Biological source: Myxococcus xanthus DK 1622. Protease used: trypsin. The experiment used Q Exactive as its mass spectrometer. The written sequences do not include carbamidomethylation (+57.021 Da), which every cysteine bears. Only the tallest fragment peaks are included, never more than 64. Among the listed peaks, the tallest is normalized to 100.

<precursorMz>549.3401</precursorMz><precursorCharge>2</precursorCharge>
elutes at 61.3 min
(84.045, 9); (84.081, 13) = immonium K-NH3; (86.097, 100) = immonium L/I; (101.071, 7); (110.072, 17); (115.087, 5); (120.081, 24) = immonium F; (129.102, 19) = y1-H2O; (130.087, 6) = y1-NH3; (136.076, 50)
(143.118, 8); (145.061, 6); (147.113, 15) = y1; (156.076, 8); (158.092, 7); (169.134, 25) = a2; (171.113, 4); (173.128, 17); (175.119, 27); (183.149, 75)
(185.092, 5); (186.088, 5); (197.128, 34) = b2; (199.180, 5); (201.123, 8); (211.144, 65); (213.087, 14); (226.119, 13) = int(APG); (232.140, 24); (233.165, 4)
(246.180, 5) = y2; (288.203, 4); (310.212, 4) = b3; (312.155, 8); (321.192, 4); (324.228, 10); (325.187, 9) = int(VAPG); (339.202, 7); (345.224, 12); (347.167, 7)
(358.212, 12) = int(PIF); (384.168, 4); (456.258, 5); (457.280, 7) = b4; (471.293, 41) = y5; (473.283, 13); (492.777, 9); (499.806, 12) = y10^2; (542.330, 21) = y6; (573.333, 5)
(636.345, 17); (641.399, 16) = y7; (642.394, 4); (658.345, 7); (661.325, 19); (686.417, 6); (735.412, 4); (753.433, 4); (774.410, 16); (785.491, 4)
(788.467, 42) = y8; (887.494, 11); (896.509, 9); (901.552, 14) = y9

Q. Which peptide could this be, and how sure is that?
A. {"VPIFVAPGAVK": "99%"}

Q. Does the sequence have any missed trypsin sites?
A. Zero.

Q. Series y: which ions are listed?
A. y1, y2, y5, y6, y7, y8, y9 and y10.

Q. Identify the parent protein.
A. 2-oxo acid dehydrogenase acyltransferase catalytic domain protein (MXAN_3454, Q1D6S2), residues 212 to 222.